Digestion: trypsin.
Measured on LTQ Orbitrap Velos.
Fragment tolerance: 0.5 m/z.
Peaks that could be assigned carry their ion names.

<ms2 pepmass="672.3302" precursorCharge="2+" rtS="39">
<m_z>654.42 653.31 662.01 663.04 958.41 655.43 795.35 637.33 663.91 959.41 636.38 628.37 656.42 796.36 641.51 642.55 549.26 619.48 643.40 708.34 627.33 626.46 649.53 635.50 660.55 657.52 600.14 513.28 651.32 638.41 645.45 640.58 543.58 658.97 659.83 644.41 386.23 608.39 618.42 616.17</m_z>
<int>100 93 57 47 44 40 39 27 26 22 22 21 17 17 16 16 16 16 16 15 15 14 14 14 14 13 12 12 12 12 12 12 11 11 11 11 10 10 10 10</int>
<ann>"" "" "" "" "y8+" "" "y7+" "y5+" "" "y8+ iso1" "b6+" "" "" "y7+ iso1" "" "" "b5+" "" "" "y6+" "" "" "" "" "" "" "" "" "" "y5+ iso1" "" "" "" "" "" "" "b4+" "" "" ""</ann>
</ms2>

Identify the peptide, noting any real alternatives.
SGLQYSANNYVK
P(correct): 99%

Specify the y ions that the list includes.
y5, y6, y7 and y8.

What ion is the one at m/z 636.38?
m/z 636.38 is b6+: the first 6 residues (SGLQYS), charge 1+.